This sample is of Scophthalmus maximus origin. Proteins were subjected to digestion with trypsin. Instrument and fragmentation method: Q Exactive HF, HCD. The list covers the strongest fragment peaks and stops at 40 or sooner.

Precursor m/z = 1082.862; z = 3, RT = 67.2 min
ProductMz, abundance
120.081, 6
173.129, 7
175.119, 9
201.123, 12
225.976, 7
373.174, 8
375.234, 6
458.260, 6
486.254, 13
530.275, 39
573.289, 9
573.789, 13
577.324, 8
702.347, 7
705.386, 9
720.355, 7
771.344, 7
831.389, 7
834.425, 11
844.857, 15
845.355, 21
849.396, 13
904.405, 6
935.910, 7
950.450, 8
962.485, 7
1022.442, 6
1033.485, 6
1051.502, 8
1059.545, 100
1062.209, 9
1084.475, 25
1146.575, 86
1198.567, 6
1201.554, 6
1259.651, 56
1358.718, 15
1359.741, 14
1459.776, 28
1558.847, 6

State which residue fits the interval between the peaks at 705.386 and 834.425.
Gap of 129.039 observed, consistent with residue mass 129.043 for glutamate (E).

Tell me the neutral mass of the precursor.
Applying (m/z − 1.00728) × 3 yields 3245.564 Da.

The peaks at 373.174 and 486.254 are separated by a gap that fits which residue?
With a residue mass of 113.084, leucine or isoleucine (L/I) matches the gap of 113.080.

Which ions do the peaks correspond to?
ion	m/z
y1	175.119
y3	375.234
y5	577.324
y6	705.386
y7	834.425
y8	962.485
y9	1059.545
y9++	530.275
y10	1146.575
y10++	573.789
y11	1259.651
y12	1358.718
y13	1459.776
y14	1558.847
b4	373.174
b5	486.254
b6	573.289
b7	720.355
b8	849.396
b9	950.450
b10	1051.502
b11	1198.567
b7-H2O	702.347
b8-H2O	831.389
b10-H2O	1033.485
a2	201.123
a5	458.260
immonium F	120.081

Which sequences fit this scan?
LDSGLSFETTFDNNM[Oxidation]VTVLSPQEQTTSLR (prob. 90%)

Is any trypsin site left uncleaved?
Zero missed sites.

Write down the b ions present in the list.
b4, b5, b6, b7, b8, b9, b10 and b11.

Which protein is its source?
Apolipoprotein Bb, tandem duplicate 1 (apobb.1, A0A8D3B725), residues 1848 to 1876; the same sequence is also encoded elsewhere (other genes: 1).